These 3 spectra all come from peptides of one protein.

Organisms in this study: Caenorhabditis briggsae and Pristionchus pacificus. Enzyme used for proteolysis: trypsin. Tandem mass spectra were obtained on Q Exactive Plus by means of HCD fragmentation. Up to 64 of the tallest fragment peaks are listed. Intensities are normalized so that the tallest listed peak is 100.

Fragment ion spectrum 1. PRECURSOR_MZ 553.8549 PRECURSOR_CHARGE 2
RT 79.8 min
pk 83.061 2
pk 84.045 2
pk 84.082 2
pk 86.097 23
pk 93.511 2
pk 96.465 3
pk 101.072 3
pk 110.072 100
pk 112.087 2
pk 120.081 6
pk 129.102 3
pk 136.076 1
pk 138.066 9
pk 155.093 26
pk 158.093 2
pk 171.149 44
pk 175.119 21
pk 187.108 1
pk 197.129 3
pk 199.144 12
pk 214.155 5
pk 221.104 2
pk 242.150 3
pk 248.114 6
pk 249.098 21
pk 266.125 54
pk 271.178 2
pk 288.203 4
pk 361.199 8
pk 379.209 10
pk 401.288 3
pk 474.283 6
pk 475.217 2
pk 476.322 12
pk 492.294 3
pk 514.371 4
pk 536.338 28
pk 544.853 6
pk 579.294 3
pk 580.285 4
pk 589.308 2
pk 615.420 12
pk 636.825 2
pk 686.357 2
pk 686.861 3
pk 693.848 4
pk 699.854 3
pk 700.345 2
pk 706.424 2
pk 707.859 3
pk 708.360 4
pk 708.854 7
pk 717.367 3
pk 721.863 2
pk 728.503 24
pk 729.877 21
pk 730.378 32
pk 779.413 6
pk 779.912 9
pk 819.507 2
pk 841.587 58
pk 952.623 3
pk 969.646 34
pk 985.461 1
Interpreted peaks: 175.12 -> y1, 288.20 -> y2, 401.29 -> y3, 514.37 -> y4, 615.42 -> y5, 728.50 -> y6, 841.59 -> y7, 969.65 -> y8, 266.13 -> b2, 379.21 -> b3, 492.29 -> b4, 706.42 -> b6, 819.51 -> b7, 158.09 -> y1-NH3, 271.18 -> y2-NH3, 952.62 -> y8-NH3, 476.32 -> y8-H2O++, 248.11 -> b2-H2O, 249.10 -> b2-NH3, 361.20 -> b3-H2O, 474.28 -> b4-H2O, 544.85 -> prec-H2O++, 214.16 -> int. QI-CO, 242.15 -> int. QI, 84.05 -> Imm-Q-NH3, 86.10 -> Imm-L/I, 101.07 -> Imm-Q, 110.07 -> Imm-H, 112.09 -> Imm-R-NH3
Rank 1: HQILTLLLR
Chance of being right: 99%

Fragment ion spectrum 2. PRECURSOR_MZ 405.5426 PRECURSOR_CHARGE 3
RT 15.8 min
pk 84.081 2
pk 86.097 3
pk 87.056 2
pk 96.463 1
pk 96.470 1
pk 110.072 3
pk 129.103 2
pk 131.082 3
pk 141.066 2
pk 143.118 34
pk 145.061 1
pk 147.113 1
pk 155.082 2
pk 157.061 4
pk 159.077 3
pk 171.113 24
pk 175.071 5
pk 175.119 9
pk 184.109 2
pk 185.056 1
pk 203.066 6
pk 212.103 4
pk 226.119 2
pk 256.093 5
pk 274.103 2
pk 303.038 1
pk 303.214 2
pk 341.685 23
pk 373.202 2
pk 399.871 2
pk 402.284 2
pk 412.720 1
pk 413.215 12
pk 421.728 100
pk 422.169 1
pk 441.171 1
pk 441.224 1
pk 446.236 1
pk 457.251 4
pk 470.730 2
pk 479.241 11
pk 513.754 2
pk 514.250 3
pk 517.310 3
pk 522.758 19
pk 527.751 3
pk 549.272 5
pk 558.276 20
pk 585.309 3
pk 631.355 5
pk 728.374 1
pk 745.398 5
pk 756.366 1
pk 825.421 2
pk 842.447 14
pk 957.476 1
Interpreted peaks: 175.12 -> y1, 303.21 -> y2, 402.28 -> y3, 517.31 -> y4, 631.36 -> y5, 745.40 -> y6, 373.20 -> y6++, 842.45 -> y7, 421.73 -> y7++, 957.48 -> y8, 479.24 -> y8++, 522.76 -> y9++, 558.28 -> y10++, 171.11 -> b2, 728.37 -> y6-NH3, 825.42 -> y7-NH3, 412.72 -> y7-H2O++, 413.22 -> y7-NH3++, 470.73 -> y8-NH3++, 513.75 -> y9-H2O++, 514.25 -> y9-NH3++, 549.27 -> y10-H2O++, 143.12 -> a2, 399.87 -> prec-NH3+++, 131.08 -> int. AS-CO, 141.07 -> int. AS-H2O, 159.08 -> int. AS, 175.07 -> int. SD-CO, 184.11 -> int. PN-CO, 185.06 -> int. SD-H2O, 203.07 -> int. SD, 212.10 -> int. PN, 256.09 -> int. ASD-H2O, 274.10 -> int. ASD, 441.17 -> int. DPNN, 84.08 -> Imm-K-NH3, 87.06 -> Imm-N
Rank 1: VASDPNNDVKR
Chance of being right: 99%

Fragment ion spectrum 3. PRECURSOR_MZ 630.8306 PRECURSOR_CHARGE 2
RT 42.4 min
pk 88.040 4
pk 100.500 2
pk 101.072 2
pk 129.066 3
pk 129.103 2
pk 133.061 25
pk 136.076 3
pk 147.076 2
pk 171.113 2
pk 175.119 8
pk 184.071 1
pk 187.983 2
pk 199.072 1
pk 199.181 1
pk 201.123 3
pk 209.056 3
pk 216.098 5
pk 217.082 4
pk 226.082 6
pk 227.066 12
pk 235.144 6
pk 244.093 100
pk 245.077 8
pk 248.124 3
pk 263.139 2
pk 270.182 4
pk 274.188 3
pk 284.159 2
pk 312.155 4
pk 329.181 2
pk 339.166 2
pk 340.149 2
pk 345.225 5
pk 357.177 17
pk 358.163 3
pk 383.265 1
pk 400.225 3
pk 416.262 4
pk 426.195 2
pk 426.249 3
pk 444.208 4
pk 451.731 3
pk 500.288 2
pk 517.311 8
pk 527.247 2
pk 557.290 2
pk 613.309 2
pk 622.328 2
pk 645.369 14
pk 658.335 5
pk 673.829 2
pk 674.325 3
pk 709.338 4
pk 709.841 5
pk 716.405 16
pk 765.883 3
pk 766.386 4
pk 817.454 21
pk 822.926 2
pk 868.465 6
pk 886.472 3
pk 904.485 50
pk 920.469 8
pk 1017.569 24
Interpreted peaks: 175.12 -> y1, 274.19 -> y2, 345.23 -> y3, 416.26 -> y4, 517.31 -> y5, 645.37 -> y6, 716.41 -> y7, 817.45 -> y8, 904.49 -> y9, 1017.57 -> y10, 244.09 -> b2, 357.18 -> b3, 444.21 -> b4, 500.29 -> y5-NH3, 400.23 -> y8-H2O++, 886.47 -> y9-H2O, 226.08 -> b2-H2O, 227.07 -> b2-NH3, 339.17 -> b3-H2O, 340.15 -> b3-NH3, 426.20 -> b4-H2O, 527.25 -> b5-H2O, 88.04 -> a1, 216.10 -> a2, 329.18 -> a3, 171.11 -> int. AV, 201.12 -> int. LS, 101.07 -> Imm-Q
Rank 1: DQLSTAQTAAVR
Chance of being right: 99%

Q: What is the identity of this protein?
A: Rpn-2 (WBGene00106958, A0A454XI76, Pristionchus pacificus).

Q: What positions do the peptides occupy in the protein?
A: HQILTLLLR (215-223), DQLSTAQTAAVR (501-512), VASDPNNDVKR (645-655).

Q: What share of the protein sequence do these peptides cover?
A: 5% of the protein: 32 of 667 residues.